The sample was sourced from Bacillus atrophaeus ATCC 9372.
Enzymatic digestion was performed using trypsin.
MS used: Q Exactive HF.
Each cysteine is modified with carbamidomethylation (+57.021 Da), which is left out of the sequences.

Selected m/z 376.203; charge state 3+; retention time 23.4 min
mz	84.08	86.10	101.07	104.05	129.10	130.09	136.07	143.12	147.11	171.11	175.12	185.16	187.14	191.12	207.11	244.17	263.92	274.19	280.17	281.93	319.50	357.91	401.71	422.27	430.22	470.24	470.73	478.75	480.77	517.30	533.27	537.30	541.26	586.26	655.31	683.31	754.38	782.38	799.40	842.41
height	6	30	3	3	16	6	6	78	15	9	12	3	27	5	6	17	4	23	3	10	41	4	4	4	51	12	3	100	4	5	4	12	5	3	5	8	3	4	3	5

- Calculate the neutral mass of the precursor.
  By the relation M = (m/z − 1.00728) × 3, M is 1125.587 Da.

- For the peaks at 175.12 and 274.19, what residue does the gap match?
  The residue matching the gap of 99.07 is valine (V), residue mass 99.07.

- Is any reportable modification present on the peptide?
  The answer is no.

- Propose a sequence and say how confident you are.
  GIPGNEREVR - very high, 99%

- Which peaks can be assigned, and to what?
  Imm-L/I = 86.10, a2 = 143.12, b2 = 171.11, y1 = 175.12, y2 = 274.19, y4 2+ = 280.17, y8 3+ = 319.50, y6 2+ = 401.71, y7 2+ = 430.22, y8-NH3 2+ = 470.24, y8 2+ = 478.75, int. PGNERE = 683.31, y7-NH3 = 842.41